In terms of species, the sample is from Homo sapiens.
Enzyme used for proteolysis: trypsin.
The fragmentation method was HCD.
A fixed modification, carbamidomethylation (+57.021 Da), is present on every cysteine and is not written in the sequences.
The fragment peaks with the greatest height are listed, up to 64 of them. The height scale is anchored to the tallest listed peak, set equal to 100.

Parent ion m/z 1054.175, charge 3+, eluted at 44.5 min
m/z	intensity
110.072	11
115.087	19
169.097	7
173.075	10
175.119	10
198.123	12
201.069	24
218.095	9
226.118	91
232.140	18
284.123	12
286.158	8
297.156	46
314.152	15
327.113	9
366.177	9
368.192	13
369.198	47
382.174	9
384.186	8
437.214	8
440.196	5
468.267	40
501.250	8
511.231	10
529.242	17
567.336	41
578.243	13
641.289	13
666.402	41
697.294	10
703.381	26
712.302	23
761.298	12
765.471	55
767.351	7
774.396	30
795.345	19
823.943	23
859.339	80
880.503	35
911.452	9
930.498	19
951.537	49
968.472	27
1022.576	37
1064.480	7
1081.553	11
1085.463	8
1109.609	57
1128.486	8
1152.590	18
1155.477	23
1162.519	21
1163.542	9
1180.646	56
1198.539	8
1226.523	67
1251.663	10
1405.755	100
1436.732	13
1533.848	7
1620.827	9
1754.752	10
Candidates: {"GPADSGWMPQAAPCLSGAPQASAADVVVVHGR picked at isotope +1": "probable, 90%"}
Calculated mass: 3158.5026 Da
Explained intensity: 56%
Source protein: 3-ketoacyl-CoA thiolase, peroxisomal (ACAA1, P09110)
Species: Homo sapiens
Matched peaks: 110.072 is H immonium, 169.097 is internal PA, 175.119 is y1, 198.123 is a3, 226.118 is b3, 232.140 is y2, 284.123 is internal PAD, 297.156 is internal PQA, 368.192 is internal PQAA, 369.198 is y3, 384.186 is internal PQAS, 468.267 is y4, 567.336 is y5, 666.402 is y6, 703.381 is y14^2, 765.471 is y7, 880.503 is y8, 951.537 is y9, 1022.576 is y10, 1109.609 is y11, 1180.646 is y12, 1405.755 is y14, 1620.827 is y17, 1754.752 is b18